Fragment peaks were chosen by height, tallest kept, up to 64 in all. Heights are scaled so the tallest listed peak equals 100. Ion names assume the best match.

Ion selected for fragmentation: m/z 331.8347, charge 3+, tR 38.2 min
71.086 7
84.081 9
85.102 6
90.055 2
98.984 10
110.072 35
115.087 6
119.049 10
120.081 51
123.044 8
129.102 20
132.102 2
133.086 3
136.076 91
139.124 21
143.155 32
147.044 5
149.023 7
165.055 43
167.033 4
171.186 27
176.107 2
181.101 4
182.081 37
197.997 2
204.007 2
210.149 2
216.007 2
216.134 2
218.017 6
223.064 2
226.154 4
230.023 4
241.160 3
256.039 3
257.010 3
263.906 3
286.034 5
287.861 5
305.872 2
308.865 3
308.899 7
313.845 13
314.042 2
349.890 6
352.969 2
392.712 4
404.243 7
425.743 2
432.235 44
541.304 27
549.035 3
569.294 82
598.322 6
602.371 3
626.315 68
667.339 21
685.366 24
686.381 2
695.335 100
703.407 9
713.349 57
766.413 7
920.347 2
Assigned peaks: 182.081 -> y1 | 181.101 -> b3^2 | 432.235 -> b4 | 569.294 -> b5 | 626.315 -> b6 | 713.349 -> b7 | 695.335 -> b7-H2O | 404.243 -> a4 | 598.322 -> a6 | 110.072 -> imm. H | 120.081 -> imm. F | 136.076 -> imm. Y
Suggested sequence: RGFAHGSVY
Confidence in the match: 99%
Chemical formula: C45H64N14O12
Precursor error: -0.5 ppm
Backbone bonds with an ion: 6 of 8
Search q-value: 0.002
Source protein: DNA-directed RNA polymerase I subunit RPA2 (POLR1B, Q9H9Y6)
Neutral mass: 992.482 Da

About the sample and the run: The sample was taken from Homo sapiens. Experimental condition: extract: MHC class I immunoprecipitated peptides. Undigested sample; no protease applied. MS/MS acquired on orbitrap.